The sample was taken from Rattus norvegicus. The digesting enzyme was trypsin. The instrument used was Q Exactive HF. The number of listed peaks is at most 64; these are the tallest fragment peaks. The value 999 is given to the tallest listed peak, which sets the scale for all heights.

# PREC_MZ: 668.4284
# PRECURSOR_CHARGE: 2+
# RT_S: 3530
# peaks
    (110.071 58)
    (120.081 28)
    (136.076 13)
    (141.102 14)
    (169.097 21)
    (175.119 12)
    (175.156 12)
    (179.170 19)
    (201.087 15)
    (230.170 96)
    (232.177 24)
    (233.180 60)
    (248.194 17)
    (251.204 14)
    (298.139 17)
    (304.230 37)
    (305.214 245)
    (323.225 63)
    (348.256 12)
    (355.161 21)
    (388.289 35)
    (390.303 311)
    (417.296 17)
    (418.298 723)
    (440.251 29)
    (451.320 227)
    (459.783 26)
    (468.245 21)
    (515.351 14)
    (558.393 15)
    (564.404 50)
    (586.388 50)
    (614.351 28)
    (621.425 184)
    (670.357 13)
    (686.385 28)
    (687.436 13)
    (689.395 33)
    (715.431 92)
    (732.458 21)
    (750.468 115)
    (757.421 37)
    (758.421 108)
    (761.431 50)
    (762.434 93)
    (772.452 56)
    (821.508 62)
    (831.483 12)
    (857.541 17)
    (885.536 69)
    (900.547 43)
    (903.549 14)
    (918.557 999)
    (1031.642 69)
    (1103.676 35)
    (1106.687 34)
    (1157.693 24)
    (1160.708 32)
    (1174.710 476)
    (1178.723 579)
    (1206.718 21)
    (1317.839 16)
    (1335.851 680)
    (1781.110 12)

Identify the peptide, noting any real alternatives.
(tmtpro)-LPAEGLK(tmtpro)
Conf.: 0.99
Competing matches: -

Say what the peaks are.
918.557: y6, 418.298: b1, 1335.851: p, 390.303: a1, 305.214: cleaved tag, 451.320: y1, 621.425: y3, 750.468: y4, 715.431: b4, 885.536: b6, 821.508: y5, 772.452: b5, 586.388: b3, 564.404: y2, 900.547: y6-H2O, 459.783: y6(2+), 732.458: y4-H2O, 169.097: int. PA, 355.161: int. PAEG, 468.245: int. PAEGL, 857.541: a6, 298.139: int. PAE, 201.087: int. AE, 558.393: a3, 141.102: int. PA-CO, 515.351: b2, 687.436: a4